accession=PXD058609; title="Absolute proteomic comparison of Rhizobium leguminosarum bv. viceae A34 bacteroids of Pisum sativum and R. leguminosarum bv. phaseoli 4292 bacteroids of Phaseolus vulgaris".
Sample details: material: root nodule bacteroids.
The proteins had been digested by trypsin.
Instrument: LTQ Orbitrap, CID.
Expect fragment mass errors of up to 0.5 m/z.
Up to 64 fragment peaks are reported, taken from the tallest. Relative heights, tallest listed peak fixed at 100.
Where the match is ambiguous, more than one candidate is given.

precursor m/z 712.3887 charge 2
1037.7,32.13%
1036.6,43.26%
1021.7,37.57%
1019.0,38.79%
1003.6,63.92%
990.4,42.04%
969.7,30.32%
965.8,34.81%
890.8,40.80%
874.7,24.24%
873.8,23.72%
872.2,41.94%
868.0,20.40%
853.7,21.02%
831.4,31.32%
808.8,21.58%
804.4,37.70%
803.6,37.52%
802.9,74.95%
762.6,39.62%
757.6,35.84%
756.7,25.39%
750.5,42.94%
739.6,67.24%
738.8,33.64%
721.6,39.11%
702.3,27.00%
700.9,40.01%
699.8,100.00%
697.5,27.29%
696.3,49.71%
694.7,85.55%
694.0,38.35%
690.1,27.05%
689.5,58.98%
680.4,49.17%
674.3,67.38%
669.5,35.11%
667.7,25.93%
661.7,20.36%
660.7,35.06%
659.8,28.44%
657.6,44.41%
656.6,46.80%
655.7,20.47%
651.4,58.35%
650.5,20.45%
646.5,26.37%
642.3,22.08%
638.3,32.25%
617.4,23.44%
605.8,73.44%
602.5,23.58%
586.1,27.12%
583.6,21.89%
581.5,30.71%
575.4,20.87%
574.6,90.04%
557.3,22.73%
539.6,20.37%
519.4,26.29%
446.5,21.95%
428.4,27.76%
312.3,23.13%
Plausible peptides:
* MLGTATVVYNLNK, 90%
PTMs: none | Matched intensity: 9% | Bond coverage: 3 of 12 | Stretches of unproven order: M1-T4, A5-V7, Y9-K13
Fragment annotation: 557.3 = b6-H2O; 651.4 = y5; 674.3 = b7; 750.5 = y6; 1021.7 = y9